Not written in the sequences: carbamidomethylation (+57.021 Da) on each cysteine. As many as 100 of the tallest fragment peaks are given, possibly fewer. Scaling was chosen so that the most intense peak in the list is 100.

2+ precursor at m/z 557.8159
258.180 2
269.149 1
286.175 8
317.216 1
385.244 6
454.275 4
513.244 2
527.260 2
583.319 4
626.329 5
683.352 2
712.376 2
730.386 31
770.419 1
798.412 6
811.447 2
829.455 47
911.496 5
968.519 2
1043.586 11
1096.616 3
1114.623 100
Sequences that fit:
1) AK(hib)VFEHIGK [probable]
Modified residues: hydroxyisobutyrylation on K2; Mass error: -0.9 ppm; Matched intensity: 96%; Bonds covered: 8 of 8; Neutral mass: 1113.617 Da; Order not fixed by the main ion series: none
Fragment assignments: 317.22 y3 +IGK | 454.28 y4 +H | 583.32 y5 +E | 730.39 y6 +F | 829.46 y7 +V | 1043.59 y8 +K(hib) | 286.18 b2 +AK(hib) | 385.24 b3 +V | 798.41 b6 +FEH | 911.50 b7 +I | 968.52 b8 +G | 712.38 y6-H2O | 811.45 y7-H2O | 269.15 b2-NH3 | 258.18 a2 | 770.42 a6 | 1114.62 prec | 513.24 int. VFEH | 527.26 int. FEHI

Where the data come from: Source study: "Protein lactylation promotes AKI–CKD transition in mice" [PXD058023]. The sample was prepared from Mus musculus. Sample details: material: kidney. The proteins underwent trypsin digestion. Spectra were acquired on timsTOF Pro. The peak lists were processed by MaxQuant, which moves fragments of known charge to their 1+ m/z.